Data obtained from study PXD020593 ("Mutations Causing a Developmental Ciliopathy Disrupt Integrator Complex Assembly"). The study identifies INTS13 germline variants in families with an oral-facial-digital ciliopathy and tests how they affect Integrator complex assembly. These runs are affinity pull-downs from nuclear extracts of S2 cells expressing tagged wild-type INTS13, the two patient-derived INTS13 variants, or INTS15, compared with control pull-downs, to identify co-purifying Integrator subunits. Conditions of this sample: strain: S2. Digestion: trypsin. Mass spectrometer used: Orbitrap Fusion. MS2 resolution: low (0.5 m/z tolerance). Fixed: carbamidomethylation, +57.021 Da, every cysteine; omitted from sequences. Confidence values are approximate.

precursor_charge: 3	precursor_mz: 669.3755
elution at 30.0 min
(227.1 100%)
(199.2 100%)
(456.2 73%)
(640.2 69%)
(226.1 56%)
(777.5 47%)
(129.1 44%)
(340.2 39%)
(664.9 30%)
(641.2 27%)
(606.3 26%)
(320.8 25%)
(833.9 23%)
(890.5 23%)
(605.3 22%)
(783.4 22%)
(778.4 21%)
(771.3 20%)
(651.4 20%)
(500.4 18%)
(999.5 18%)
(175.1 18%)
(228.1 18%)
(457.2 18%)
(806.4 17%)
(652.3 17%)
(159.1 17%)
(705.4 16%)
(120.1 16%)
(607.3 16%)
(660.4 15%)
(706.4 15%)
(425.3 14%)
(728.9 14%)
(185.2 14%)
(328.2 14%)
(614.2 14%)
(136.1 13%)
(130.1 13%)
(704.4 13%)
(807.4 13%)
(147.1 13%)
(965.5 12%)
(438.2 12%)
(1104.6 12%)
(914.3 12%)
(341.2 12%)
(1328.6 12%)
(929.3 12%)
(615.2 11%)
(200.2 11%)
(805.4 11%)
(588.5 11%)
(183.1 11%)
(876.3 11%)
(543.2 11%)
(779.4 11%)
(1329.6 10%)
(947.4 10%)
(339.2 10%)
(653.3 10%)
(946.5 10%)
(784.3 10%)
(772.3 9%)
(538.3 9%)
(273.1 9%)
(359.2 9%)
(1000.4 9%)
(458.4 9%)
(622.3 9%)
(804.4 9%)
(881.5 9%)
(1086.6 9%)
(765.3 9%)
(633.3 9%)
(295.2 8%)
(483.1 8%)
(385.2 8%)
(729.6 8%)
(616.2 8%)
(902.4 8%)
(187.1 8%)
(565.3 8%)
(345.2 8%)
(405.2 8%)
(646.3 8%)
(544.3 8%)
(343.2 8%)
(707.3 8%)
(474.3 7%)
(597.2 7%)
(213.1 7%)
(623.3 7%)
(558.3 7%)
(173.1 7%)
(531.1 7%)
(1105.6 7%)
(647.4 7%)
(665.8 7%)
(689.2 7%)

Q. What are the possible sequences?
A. LLIIPKPIESMMPSPPDK (0.99)

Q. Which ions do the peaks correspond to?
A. y1 at 147.1, y3 at 359.2, y4 at 456.2, y5 at 543.2, y6 at 640.2, y6^2+ at 320.8, y7 at 771.3, y8 at 902.4, y12 at 1328.6, y12^2+ at 664.9, y13^2+ at 728.9, y14^2+ at 777.5, y15^2+ at 833.9, y16^2+ at 890.5, y17^2+ at 947.4, b2 at 227.1, b3 at 340.2, b10 at 1104.6, y1-18 at 129.1, y6-18 at 622.3, b6-18 at 660.4, b9-18^2+ at 500.4, a2 at 199.2, a4 at 425.3, y4 isotope at 457.2, y6 isotope at 641.2, y7 isotope at 772.3, b10 isotope at 1105.6, y12 isotope at 1329.6

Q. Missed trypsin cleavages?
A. None present.